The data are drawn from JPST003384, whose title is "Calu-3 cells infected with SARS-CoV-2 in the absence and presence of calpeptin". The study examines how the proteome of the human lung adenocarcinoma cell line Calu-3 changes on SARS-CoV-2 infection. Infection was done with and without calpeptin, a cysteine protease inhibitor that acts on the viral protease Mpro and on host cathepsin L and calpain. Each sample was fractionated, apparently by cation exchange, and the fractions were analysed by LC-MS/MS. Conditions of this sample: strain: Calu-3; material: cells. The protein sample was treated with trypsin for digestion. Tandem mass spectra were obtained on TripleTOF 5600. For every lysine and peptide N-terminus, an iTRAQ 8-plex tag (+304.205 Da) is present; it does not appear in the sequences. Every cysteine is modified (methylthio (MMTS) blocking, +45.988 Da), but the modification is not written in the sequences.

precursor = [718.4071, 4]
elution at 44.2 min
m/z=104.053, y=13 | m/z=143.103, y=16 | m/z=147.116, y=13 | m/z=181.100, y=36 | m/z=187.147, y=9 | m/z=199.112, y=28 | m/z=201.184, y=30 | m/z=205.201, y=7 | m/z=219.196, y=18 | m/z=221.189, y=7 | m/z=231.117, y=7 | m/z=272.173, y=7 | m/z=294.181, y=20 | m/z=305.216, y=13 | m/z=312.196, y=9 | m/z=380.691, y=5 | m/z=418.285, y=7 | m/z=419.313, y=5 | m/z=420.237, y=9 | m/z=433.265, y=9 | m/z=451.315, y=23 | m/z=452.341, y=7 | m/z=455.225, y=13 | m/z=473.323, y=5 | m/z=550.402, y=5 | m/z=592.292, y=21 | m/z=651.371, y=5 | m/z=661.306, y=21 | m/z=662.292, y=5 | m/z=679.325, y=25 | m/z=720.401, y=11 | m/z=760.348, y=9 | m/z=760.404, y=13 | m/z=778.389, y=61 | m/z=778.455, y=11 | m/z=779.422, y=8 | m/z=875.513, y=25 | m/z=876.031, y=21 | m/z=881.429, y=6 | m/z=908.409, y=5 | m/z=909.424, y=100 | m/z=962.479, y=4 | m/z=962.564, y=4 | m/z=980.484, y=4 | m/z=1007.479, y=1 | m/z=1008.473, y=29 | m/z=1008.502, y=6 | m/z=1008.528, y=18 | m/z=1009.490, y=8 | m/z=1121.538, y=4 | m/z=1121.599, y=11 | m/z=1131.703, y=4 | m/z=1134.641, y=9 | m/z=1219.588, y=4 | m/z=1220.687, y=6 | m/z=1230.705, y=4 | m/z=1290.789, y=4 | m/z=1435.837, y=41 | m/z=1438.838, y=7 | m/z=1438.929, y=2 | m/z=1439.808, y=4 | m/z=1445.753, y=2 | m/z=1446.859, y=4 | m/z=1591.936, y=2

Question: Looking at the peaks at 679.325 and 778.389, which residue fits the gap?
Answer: Difference 99.064, in line with valine (V) (residue mass 99.068).

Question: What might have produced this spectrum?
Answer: DGDSVMVLPTIPEEEAKK, probability 99%

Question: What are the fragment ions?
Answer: b6 at 909.424, b5 at 778.389, b4 at 679.325, y10^2 at 875.513, y1 at 451.315, b3 at 592.292, b4-18 at 661.306, imm M at 104.053, b8 at 1121.599, b1 at 420.237, y7 at 1438.838, b7 at 1008.502, a6 at 881.429